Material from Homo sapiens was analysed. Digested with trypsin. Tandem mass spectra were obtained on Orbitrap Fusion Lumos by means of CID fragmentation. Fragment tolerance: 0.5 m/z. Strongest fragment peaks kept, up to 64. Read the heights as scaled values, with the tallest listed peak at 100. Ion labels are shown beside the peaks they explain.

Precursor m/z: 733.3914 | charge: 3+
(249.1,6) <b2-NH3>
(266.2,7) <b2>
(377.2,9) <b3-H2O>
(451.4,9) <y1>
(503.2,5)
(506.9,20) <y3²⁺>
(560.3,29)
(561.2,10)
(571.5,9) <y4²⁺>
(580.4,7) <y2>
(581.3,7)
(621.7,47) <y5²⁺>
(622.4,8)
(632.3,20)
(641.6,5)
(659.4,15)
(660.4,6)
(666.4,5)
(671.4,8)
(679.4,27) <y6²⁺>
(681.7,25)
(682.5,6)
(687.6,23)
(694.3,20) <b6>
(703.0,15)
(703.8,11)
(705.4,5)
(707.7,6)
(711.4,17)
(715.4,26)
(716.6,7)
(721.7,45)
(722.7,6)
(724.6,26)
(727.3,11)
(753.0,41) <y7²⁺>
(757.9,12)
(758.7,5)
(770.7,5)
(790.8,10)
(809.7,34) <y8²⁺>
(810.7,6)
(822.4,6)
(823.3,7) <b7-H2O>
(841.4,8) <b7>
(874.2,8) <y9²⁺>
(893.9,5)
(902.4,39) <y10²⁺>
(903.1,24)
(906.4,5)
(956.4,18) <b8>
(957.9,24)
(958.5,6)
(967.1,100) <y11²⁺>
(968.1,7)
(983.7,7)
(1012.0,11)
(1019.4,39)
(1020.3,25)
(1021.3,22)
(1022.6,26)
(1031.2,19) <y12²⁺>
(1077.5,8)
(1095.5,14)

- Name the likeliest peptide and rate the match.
  HQEGEIFDTEK(+304.21)EK(+304.21)
Confidence: secure
Could also be: -

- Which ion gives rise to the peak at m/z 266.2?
  mz=266.2; ion=b2; description=the first 2 residues (HQ), charge 1+

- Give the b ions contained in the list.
  b2, b6, b7 and b8.

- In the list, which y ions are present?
  y1, y2, y3, y4, y5, y6, y7, y8, y9, y10, y11 and y12.

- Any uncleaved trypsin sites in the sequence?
  missed=1; after K11.